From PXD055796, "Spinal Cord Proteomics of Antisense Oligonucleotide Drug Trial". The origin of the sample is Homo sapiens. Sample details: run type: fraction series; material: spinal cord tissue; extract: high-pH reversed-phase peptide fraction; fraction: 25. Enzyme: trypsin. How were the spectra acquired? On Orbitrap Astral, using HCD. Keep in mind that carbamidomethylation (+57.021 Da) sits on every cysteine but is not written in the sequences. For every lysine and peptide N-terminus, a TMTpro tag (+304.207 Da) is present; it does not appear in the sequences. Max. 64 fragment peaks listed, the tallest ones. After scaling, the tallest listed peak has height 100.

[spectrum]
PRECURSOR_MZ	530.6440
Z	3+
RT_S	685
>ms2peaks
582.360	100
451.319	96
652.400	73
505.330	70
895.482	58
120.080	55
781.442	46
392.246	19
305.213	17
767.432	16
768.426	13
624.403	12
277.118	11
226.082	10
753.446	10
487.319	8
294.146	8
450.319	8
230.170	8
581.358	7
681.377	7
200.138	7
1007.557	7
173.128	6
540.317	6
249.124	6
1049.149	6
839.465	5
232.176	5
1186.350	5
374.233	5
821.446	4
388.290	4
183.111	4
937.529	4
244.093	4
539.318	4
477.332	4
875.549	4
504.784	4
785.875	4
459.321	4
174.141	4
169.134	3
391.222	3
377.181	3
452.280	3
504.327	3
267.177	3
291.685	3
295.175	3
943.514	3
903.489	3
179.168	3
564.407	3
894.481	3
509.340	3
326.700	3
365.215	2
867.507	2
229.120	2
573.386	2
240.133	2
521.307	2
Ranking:
1. SIFENLMK (99%)
Calculated mass: 1588.9144 Da
Share of listed intensity explained: 74%
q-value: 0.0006
Neutral mass: 1588.910 Da
Order not shown by the fragments: none
Peaks accounted for: 120.08 Imm-F, 226.08 internal-EN-H2O, 244.09 internal-EN, 249.12 internal-FE-CO, 277.12 internal-FE, 291.69 y2 2+, 305.21 whole tag, 392.25 b1, 451.32 y1, 477.33 a2, 487.32 b2-H2O, 505.33 b2, 582.36 y2, 624.40 a3, 652.40 b3, 753.45 a4, 781.44 b4, 895.48 b5